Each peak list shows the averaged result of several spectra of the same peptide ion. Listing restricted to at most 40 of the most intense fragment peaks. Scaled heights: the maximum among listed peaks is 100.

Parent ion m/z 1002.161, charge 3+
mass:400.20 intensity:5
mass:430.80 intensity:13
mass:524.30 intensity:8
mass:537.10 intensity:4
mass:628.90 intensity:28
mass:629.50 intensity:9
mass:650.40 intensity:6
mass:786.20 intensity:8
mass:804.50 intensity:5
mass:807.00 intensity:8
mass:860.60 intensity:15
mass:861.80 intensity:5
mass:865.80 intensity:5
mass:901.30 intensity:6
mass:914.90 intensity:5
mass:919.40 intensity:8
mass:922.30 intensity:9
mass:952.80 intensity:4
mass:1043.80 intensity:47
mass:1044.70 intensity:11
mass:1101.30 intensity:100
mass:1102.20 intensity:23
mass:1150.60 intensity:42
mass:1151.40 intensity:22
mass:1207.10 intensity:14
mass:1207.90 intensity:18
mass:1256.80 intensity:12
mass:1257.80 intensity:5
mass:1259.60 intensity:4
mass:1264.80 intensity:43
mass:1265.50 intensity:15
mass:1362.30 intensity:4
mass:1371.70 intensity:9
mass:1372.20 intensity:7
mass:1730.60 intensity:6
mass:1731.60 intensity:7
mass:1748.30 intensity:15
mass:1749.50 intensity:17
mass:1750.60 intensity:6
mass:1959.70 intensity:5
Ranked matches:
* FDTIDLVDGGEDDENIPIWPLLHPQR: 0.99
Mods: none
Theoretical neutral mass: 3003.4614 Da
Matched intensity: 66%
Protein: Probable lysophospholipase 3 (plb3, O13857)
Residues: 421-446
Protein's organism: Schizosaccharomyces pombe
Residues whose order the peaks leave open: F1-D2, T3-I4, G9-E11, E14-I16, P17-W19, P20-L21, P24-R26
Peak identities:
  400.20 y3
  537.10 y4
  650.40 y5
  860.60 y7
  430.80 y7^2+
  1256.80 y10
  628.90 y10^2+
  807.00 y13^2+
  922.30 y15^2+
  1043.80 y18^2+
  1101.30 y19^2+
  1150.60 y20^2+
  1207.10 y21^2+
  1264.80 y22^2+
  1371.70 y24^2+
  804.50 b7
  919.40 b8
  901.30 b8-H2O
  1259.60 b12-H2O
  865.80 b16-H2O^2+
  1257.80 y10 iso1

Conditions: Organism: Schizosaccharomyces pombe. The fragmentation method was CID. Fragment tolerance: 0.5 m/z.